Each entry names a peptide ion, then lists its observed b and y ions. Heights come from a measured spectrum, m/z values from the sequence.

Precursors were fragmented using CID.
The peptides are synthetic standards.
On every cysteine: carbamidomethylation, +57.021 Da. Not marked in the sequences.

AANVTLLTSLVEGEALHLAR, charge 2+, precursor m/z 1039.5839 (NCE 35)
[
356.193	28 <b4>
359.240	54 <y3>
457.241	36 <b5>
496.299	321 <y4>
570.325	91 <b6>
604.343	33 <y11^2>
609.383	380 <y5>
680.420	306 <y6>
683.409	227 <b7>
698.383	28 <y13^2>
784.456	111 <b8>
809.463	142 <y7>
811.467	100 <y15^2>
860.467	24 <b17^2>
861.991	140 <y16^2>
866.484	789 <y8>
871.488	91 <b9>
952.528	49 <b19^2>
968.547	101 <y18^2>
984.572	312 <b10>
995.527	999 <y9>
1004.065	266 <y19^2>
1083.641	127 <b11>
1094.595	672 <y10>
1207.679	372 <y11>
1212.683	87 <b12>
1269.705	19 <b13>
1294.711	498 <y12>
1395.759	580 <y13>
1398.747	35 <b14>
1469.785	98 <b15>
1508.843	297 <y14>
1582.869	49 <b16>
1621.927	82 <y15>
1719.928	108 <b17>
1722.975	67 <y16>
1833.012	44 <b18>
1904.049	77 <b19>
]

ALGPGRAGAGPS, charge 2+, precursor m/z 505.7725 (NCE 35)
[
185.128	30 <b2>
203.103	40 <y2>
242.150	31 <b3>
260.124	31 <y3>
312.185	1 <b7^2>
331.161	9 <y4>
336.675	1 <y8^2>
339.203	1 <b4>
340.696	1 <b8^2>
376.214	8 <b9^2>
385.201	242 <y9^2>
388.183	22 <y5>
396.224	9 <b5>
404.725	40 <b10^2>
413.712	999 <y10^2>
453.251	34 <b11^2>
459.220	31 <y6>
470.254	44 <y11^2>
552.325	33 <b6>
615.321	8 <y7>
623.362	28 <b7>
672.342	11 <y8>
680.384	21 <b8>
751.421	67 <b9>
769.395	51 <y9>
808.442	50 <b10>
826.417	127 <y10>
905.495	1 <b11>
939.501	1 <y11>
]

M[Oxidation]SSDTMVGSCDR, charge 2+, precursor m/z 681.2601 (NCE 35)
[
235.075	89 <b2>
290.146	30 <y2>
322.107	13 <b3>
347.153	11 <y6^2>
437.134	93 <b4>
450.177	136 <y3>
463.197	5 <y8^2>
537.209	150 <y4>
538.181	92 <b5>
564.226	79 <y10^2>
594.230	999 <y5>
607.742	24 <y11^2>
669.222	144 <b6>
693.298	440 <y6>
768.290	334 <b7>
824.339	177 <y7>
825.312	135 <b8>
912.344	53 <b9>
925.387	161 <y8>
1040.414	122 <y9>
1072.374	13 <b10>
1127.446	158 <y10>
1187.401	50 <b11>
1214.478	37 <y11>
]